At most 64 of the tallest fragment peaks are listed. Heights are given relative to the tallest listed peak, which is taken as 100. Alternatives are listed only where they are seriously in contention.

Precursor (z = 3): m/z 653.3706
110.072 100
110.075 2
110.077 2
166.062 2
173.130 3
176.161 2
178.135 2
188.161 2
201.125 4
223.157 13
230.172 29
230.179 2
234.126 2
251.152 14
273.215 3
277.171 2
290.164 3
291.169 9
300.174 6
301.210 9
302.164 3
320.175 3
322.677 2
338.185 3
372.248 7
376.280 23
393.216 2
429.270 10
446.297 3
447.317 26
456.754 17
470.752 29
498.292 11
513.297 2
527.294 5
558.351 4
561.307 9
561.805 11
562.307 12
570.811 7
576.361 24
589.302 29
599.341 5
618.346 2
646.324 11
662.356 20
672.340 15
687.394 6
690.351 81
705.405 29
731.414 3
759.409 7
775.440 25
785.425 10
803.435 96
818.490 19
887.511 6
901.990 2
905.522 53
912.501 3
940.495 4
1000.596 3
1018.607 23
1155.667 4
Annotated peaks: y1 376.280; y2 447.317; y3 576.361; y4 705.405; y5 818.490; y6 905.522; y7 1018.607; y8 1155.667; b1 301.210; b2 372.248; b3 429.270; b4 589.302; b5 690.351; b6 803.435; b7 940.495; b7++ 470.752; b8++ 527.294; b9++ 570.811; y3-H2O 558.351; y4-H2O 687.394; y6-H2O 887.511; y7-H2O 1000.596; b5-H2O 672.340; b6-H2O 785.425; b9-H2O++ 561.805; b10-H2O++ 618.346; a1 273.215; a4 561.307; a5 662.356; a6 775.440; a7 912.501; internal LS-CO 173.130; internal LS 201.125; internal LH-CO 223.157; internal LH 251.152; internal HLS-H2O 320.175; internal HLS 338.185; imm(H) 110.072; tag ion 230.172; b9-H2O++ 13C 562.307
Putative peptide: (tmt)-AAGC(cam)TLHLSLEEAK(tmt)
How sure: secure, 99%
Other contenders: -
Molecular formula: C79[13C]8H146N20[15N]2O26S
Error: +9.8 ppm
Matched intensity: 88%
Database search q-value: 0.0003
Source protein: Phosphoesterase RecJ domain protein (Dhaf_3674, B8FR04)
Location: 296-309
Protein's organism: Desulfitobacterium hafniense
Precursor neutral mass: 1957.090 Da
Residues whose order the peaks leave open: none

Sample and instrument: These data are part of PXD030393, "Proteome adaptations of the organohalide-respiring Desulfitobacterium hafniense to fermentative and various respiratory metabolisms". Species sampled: Desulfitobacterium hafniense DCB-2. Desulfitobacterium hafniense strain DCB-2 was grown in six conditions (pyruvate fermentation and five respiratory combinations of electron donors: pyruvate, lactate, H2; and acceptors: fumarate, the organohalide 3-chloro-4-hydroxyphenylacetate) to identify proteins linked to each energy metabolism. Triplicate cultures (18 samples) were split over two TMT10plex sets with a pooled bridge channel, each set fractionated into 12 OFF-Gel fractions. Proteins were proteolysed with trypsin. MS2 spectra: HCD, acquired on Orbitrap Fusion Lumos.